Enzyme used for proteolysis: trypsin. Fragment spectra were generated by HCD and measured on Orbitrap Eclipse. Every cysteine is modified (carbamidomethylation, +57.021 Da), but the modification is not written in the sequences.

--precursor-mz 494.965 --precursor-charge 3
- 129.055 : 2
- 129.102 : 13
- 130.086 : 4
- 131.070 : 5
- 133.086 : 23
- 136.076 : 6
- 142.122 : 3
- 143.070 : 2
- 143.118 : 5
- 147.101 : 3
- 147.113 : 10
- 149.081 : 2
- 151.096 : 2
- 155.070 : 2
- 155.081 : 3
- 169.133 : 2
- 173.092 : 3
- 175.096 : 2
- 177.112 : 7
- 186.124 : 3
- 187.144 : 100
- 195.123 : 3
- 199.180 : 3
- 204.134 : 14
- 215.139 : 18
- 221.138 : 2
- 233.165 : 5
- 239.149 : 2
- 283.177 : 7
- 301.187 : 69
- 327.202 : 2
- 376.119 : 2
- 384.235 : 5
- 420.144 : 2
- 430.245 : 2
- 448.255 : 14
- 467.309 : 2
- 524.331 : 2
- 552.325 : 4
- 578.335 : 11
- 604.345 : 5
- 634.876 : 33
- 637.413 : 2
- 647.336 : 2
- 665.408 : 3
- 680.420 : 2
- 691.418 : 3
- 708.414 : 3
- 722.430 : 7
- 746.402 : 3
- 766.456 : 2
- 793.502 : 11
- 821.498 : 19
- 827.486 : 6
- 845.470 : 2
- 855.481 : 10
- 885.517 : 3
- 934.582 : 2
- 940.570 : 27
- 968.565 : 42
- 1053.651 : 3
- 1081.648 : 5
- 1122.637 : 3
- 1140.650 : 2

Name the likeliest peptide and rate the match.
TLINRPALGVFPGK
Reliability: near certain, 99%
Alternatives: none close

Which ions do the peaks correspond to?
147.11,y1
204.13,y2
301.19,y3
151.10,y3++
448.26,y4
604.35,y6
885.52,y9
578.34,y11++
634.88,y12++
691.42,y13++
215.14,b2
766.46,b7
129.10,y1-H2O
130.09,y1-NH3
186.12,y2-H2O
283.18,y3-H2O
430.25,y4-H2O
187.14,a2
155.08,int(PG)
384.24,int(INR)

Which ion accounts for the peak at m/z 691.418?
The peak at m/z 691.418 is assigned to y13++, which represents the last 13 residues (LINRPALGVFPGK), charge 2+.

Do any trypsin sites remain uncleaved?
Missed sites: 0.

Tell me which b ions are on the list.
b2 and b7.

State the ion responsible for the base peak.
Assignment for m/z 187.144: a2, i.e. the first 2 residues (TL), charge 1+, minus CO.